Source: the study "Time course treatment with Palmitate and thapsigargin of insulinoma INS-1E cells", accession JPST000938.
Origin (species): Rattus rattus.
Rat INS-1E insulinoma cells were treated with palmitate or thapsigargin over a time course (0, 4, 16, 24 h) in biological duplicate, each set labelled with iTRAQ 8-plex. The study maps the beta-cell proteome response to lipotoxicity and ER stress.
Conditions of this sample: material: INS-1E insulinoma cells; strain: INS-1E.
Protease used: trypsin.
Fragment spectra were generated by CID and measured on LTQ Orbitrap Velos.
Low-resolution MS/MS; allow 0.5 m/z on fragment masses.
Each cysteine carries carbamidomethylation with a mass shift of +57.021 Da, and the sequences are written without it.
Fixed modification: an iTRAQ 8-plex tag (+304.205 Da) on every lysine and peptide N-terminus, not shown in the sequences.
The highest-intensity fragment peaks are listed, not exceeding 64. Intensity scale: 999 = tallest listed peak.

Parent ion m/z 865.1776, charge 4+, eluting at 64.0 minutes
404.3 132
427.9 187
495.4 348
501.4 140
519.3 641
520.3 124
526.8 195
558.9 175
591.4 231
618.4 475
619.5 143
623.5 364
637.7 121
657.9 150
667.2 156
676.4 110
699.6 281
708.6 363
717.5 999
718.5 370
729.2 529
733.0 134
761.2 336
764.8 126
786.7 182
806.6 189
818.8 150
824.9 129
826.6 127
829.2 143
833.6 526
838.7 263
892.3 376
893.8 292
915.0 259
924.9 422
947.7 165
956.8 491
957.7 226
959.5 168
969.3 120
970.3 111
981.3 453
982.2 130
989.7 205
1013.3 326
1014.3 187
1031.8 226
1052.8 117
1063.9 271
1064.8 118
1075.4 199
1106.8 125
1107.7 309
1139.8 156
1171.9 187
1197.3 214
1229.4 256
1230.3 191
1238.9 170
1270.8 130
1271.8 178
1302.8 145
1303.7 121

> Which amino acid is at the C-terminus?
Arginine, written R.

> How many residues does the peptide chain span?
Number of residues: 28.

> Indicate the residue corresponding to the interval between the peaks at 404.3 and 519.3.
Taking the difference yields 115.0, in agreement with aspartate (D), residue mass 115.0.

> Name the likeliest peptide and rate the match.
{"VDVVHM[Oxidation]DESTLEFDM[Oxidation]VGIDAAIANAFRR": "secure, 99%"}

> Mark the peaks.
b1 404.3, b5++ 427.9, y9++ 495.4, b6++ or b2-H2O 501.4, b2 519.3, b2 isotope 520.3, b7++ 558.9, b3 618.4, b3 isotope 619.5, b8++ 623.5, b9++ 667.2, b4 717.5, b4 isotope 718.5, y14++ 761.2, y15++ 818.8, a5 826.6, b12++ 838.7, y16++ 892.3, y25+++ or y17-H2O++ 947.7, y17++ 956.8, y9 989.7, y18++ 1013.3, y19++ 1063.9, y21++ 1171.9, y22++ 1229.4, b20++ 1270.8, y23++ 1302.8

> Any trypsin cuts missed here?
The enzyme failed to cut after R27, giving a count of 1.

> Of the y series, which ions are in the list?
y9, y14, y15, y16, y17, y18, y19, y21, y22 and y23.

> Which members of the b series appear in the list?
b1, b2, b3, b4, b5, b7, b8, b9, b12 and b20.